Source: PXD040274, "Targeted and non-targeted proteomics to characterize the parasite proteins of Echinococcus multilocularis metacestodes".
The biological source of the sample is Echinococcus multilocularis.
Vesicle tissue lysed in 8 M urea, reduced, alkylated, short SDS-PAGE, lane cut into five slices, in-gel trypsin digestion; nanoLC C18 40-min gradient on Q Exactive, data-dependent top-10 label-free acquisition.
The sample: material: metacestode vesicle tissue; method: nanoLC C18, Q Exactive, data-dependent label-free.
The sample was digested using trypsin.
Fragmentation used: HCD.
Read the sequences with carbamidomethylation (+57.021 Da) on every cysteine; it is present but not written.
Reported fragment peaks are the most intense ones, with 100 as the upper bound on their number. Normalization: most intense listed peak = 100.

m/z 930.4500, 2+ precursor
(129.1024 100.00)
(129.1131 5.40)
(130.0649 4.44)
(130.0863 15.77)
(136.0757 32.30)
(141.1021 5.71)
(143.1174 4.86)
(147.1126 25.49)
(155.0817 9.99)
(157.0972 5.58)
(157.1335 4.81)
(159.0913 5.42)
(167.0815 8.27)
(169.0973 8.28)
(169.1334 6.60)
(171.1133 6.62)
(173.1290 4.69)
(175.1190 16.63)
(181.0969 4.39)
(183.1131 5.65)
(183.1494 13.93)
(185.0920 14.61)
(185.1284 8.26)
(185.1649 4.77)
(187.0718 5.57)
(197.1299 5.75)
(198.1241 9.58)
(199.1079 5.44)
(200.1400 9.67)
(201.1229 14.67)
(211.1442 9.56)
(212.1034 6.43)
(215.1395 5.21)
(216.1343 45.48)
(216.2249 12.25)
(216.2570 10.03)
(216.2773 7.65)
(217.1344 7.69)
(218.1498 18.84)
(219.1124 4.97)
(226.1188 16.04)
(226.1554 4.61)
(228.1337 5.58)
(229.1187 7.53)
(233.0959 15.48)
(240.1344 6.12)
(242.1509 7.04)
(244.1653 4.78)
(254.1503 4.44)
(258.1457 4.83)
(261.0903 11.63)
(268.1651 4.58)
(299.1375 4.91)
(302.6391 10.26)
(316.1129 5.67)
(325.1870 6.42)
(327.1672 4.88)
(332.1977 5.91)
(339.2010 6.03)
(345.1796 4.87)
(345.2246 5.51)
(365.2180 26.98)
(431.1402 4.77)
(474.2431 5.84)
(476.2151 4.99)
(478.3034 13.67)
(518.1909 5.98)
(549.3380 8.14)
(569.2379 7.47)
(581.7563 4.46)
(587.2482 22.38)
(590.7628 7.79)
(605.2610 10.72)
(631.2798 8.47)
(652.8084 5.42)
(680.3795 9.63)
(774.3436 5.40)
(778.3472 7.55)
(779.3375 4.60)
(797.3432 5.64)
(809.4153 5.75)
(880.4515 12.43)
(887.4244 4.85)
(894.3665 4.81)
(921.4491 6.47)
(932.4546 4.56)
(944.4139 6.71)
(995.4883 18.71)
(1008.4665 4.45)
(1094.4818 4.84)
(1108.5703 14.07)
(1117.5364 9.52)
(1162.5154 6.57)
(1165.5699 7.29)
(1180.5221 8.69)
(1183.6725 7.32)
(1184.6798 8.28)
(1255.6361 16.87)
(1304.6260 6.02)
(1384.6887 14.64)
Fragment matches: 129.1024 (y1-H2O+) | 130.0863 (y1-NH3+) | 147.1126 (y1+) | 200.1400 (y2-H2O+) | 201.1229 (y2-NH3+) | 218.1498 (y2+) | 233.0959 (a2+) | 261.0903 (b2+) | 316.1129 (internal DAE) | 327.1672 (internal SKE-H2O) | 332.1977 (internal ALF) | 345.1796 (internal SKE) | 365.2180 (y3+) | 476.2151 (b4+) | 478.3034 (y4+) | 549.3380 (y5+) | 581.7563 (b10-H2O++) | 587.2482 (b5-H2O+) | 590.7628 (b10++) | 605.2610 (b5+) | 680.3795 (y6+) | 809.4153 (y7+) | 880.4515 (y8+) | 921.4491 (p-H2O++) | 995.4883 (y9+) | 1108.5703 (y10+) | 1162.5154 (b10-H2O+) | 1180.5221 (b10+) | 1255.6361 (y11+) | 1384.6887 (y12+)
Candidate: EMSKEFLDAEMALFAK [99%]
Molecular formula: C83H130N18O26S2; Calculated mass: 1858.8845 Da; Bond coverage: 13 of 15; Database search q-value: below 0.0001; From protein: NAD(P) transhydrogenase, mitochondrial (A0A068Y5L2); Protein positions: 277-292; Taxon: Echinococcus multilocularis; Order not fixed by the main ion series: E1-M2, S3-K4